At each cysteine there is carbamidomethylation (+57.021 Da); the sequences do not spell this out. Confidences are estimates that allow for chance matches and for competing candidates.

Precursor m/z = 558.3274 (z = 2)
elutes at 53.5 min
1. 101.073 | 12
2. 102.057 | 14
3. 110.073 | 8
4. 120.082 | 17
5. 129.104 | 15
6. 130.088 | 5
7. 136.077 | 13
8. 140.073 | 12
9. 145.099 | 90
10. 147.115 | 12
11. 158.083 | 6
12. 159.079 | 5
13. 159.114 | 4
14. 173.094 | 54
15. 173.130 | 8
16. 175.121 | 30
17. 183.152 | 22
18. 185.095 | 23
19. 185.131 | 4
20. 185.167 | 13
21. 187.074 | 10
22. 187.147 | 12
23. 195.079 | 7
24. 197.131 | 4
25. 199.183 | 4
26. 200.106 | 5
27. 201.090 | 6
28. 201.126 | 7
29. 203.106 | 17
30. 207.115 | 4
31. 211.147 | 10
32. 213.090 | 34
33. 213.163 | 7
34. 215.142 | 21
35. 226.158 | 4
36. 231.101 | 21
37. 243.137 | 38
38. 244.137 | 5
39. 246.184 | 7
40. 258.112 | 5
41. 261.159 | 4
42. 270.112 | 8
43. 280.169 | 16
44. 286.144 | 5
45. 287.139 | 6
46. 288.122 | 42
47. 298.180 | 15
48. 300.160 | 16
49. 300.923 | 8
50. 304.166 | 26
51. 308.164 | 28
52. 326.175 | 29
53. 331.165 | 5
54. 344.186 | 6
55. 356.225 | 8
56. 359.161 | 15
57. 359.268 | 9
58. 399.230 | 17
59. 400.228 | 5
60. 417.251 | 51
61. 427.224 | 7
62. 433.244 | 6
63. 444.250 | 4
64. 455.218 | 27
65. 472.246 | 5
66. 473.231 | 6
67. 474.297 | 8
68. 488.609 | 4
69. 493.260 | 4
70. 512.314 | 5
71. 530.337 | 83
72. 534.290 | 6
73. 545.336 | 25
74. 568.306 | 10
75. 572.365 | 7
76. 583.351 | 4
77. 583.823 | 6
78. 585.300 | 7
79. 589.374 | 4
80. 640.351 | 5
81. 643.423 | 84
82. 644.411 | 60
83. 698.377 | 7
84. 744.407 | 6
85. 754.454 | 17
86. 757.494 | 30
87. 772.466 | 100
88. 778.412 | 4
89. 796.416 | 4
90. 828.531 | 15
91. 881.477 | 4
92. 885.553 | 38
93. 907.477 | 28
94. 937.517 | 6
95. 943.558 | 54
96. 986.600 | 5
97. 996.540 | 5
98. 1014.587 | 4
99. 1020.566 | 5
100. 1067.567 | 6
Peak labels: 129.104 [y1-18], 130.088 [y1-17], 145.099 [a2], 147.115 [y1], 173.094 [b2], 246.184 [y2], 258.112 [int. ADA], 270.112 [b3-18], 286.144 [int. VAD], 288.122 [b3], 300.160 [int. DAL], 331.165 [a4], 359.161 [b4], 359.268 [y3], 399.230 [int. DALV], 444.250 [a5], 472.246 [b5], 474.297 [y4], 545.336 [y5], 644.411 [y6], 757.494 [y7], 828.531 [y8], 943.558 [y9], 1014.587 [y10]
First choice: TADALVADLVK (99%)
PTMs: none
Elemental formula: C49H86N12O17
Monoisotopic mass: 1114.6234 Da
Mass error: +15.1 ppm
Cleavages seen: 10 of 10
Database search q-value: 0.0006
From protein: S41 family peptidase (RAK27_17835, A0AAW9JUJ5)
Location: 465-475
Organism: Carnobacterium maltaromaticum
Order not shown by the fragments: none
Likely also present: ETIELLIER (2+), giving 175.121 [y1], 231.101 [b2], 304.166 [y2], 344.186 [b3], 417.251 [y3], 473.231 [b4], 530.337 [y4], 643.423 [y5], 772.466 [y6], 885.553 [y7], 986.600 [y8]

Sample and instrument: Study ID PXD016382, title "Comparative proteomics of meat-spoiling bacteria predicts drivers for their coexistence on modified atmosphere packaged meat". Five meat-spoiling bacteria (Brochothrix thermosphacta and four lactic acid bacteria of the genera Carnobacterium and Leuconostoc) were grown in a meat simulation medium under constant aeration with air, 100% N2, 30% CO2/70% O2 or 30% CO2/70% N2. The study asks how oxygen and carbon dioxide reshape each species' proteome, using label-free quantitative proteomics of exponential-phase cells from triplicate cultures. Conditions of this sample: material: bacterial cells; medium: meat simulation medium; time: exponential growth phase. Protease for the digest: trypsin. Which instrument and fragmentation? Q Exactive HF-X and HCD.